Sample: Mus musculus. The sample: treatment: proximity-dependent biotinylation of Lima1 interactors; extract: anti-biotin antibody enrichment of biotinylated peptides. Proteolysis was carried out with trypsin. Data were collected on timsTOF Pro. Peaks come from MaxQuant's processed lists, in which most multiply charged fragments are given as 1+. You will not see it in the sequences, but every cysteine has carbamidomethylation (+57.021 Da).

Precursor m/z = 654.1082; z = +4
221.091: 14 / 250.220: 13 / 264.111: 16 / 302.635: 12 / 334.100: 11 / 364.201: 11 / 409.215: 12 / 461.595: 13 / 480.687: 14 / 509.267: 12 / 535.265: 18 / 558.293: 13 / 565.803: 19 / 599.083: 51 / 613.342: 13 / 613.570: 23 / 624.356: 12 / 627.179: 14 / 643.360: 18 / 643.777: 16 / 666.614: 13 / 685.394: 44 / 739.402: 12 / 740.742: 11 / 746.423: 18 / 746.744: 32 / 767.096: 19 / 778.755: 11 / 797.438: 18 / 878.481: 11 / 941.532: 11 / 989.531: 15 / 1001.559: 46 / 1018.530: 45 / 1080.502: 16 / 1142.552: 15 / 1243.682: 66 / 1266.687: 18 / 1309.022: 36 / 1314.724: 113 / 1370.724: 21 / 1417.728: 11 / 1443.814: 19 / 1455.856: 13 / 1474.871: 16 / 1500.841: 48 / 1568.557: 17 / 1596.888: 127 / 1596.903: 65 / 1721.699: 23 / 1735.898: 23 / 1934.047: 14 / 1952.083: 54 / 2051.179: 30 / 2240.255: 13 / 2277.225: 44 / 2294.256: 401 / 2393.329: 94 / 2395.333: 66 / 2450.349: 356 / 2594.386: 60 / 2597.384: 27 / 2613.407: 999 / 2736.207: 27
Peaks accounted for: 409.215 [y3+]; 509.267 [y9++]; 565.803 [y10++]; 1243.682 [y11+]; 1370.724 [b11+]; 1596.888 [b13+]; 989.531 [b17++]; 613.342 [y11-H2O++]; 1500.841 [y13-H2O+]
Putative IDs:
#1 NQVHRM[+15.9949]IAEFKLIPGLNNLFDK - weak, 60%
Observed mass: 2612.404 Da